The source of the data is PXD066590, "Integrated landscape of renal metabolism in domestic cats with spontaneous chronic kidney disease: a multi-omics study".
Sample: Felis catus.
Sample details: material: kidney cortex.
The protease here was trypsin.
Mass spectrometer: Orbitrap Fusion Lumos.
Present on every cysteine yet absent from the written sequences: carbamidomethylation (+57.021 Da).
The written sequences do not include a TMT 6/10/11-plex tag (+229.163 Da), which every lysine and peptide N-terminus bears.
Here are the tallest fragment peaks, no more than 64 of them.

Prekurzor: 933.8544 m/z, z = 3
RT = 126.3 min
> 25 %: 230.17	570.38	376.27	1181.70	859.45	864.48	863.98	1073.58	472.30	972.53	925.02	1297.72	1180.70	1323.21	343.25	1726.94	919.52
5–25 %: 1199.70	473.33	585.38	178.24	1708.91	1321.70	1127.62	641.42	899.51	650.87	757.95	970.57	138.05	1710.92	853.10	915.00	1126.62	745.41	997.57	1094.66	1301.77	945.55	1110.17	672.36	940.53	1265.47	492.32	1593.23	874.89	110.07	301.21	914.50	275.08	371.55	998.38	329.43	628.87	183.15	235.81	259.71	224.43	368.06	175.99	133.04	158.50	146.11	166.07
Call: LEICNLTPDTLTSESYKK, 99%
Mods: only the fixed ones | Precursor error: +2.5 ppm | Cleavages seen: 12 of 17 | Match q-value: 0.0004 | Protein: Calpain-2 catalytic subunit (CAPN2, A0ABI7WJN4) | Organism: Felis catus | Measured neutral mass: 2798.541 Da
Annotated peaks: {"133.04": "imm(C(cam))", "230.17": "intact tag", "343.25": "b1", "376.27": "y1", "472.30": "b2", "492.32": "y4++", "585.38": "b3", "650.87": "y7++", "745.41": "b4", "757.95": "y9++", "859.45": "b5", "863.98": "y11++", "864.48": "y11++ iso1", "914.50": "y12++", "915.00": "y12++ iso1", "972.53": "b6", "1073.58": "b7", "1094.66": "y5-H2O", "1199.70": "y6", "1726.94": "y11"}